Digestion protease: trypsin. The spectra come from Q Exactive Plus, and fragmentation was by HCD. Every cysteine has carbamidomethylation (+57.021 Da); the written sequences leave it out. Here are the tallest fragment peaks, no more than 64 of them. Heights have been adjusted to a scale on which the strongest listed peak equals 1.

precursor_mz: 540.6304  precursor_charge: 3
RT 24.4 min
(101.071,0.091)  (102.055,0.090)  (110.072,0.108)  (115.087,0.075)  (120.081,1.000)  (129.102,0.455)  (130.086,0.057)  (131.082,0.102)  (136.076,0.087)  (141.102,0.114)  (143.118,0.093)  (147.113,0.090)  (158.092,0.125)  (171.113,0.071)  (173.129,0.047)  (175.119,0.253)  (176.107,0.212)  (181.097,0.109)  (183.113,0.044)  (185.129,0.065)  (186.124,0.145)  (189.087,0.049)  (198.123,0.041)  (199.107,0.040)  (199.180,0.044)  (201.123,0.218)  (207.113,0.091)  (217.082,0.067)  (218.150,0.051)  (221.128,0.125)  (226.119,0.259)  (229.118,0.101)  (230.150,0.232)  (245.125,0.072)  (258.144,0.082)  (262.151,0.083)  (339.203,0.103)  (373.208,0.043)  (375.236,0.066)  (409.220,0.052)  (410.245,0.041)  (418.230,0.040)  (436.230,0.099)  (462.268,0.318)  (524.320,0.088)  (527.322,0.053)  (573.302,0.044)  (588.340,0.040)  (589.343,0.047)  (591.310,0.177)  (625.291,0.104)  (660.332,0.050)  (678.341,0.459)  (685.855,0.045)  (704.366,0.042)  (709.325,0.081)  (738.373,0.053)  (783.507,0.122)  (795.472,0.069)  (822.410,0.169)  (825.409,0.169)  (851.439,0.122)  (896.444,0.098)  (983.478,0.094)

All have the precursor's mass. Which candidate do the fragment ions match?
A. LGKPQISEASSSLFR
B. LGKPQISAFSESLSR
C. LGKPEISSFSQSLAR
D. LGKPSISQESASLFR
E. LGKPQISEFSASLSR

Choose B, LGKPQISAFSESLSR.

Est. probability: 99%
Peak labels:
  101.07 imm. Q
  102.06 imm. E
  120.08 imm. F
  141.10 b3-18^2+
  143.12 a2
  158.09 y1-17
  171.11 b2
  173.13 internal IS-28
  175.12 y1
  183.11 internal IS-18
  186.12 internal GK
  189.09 internal SE-28
  198.12 internal PQ-28
  201.12 internal IS
  217.08 internal SE
  226.12 internal PQ
  245.13 y2-17
  262.15 y2
  339.20 internal PQI
  375.24 y3
  462.27 y4
  524.32 b5
  573.30 y5-18
  591.31 y5
  660.33 y6-18
  678.34 y6
  795.47 b8
  825.41 y7
  896.44 y8
  983.48 y9